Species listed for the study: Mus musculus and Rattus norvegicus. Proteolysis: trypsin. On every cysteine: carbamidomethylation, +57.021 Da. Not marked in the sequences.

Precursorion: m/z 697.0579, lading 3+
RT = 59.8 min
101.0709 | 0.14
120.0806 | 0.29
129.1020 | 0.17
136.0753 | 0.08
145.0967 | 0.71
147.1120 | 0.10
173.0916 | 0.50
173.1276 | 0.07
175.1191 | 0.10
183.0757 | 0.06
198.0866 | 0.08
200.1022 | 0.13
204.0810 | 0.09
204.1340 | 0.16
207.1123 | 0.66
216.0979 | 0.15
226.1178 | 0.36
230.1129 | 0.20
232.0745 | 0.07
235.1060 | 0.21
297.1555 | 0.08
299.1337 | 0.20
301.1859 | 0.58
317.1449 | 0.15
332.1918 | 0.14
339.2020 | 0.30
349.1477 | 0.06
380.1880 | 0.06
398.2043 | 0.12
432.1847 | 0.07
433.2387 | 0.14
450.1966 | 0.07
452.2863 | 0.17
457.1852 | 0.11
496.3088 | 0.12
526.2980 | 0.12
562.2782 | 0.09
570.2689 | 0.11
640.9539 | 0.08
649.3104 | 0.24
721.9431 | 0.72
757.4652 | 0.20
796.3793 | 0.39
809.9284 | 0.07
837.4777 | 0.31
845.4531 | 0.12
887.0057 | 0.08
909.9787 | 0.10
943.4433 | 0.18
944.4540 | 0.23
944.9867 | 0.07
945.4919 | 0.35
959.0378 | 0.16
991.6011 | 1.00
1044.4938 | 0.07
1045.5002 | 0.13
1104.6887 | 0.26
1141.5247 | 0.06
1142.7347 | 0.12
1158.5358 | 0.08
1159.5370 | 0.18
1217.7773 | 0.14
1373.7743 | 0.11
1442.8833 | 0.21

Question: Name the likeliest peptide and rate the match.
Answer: TAGSVCAPQIIPLRVPQPGK
Conf.: 99%
Not ruled out: none in contention

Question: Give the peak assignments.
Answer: 101.0709 = imm(Q), 129.1020 = y1-H2O, 145.0967 = a2, 147.1120 = y1, 173.0916 = b2, 198.0866 = internal AGS-H2O, 204.0810 = internal CA-CO, 204.1340 = y2, 216.0979 = internal AGS, 226.1178 = internal PQ, 230.1129 = b3, 232.0745 = internal CA, 297.1555 = internal APQ, 299.1337 = b4-H2O, 301.1859 = y3, 317.1449 = b4, 339.2020 = internal PQI, 380.1880 = internal PQPG, 398.2043 = b5-H2O, 452.2863 = internal PQII, 457.1852 = internal CAPQ, 496.3088 = y9^2, 526.2980 = y5, 721.9431 = y13^2, 757.4652 = y14^2, 837.4777 = y15^2, 887.0057 = y16^2, 959.0378 = y18^2, 991.6011 = y9, 1104.6887 = y10, 1217.7773 = y11, 1442.8833 = y13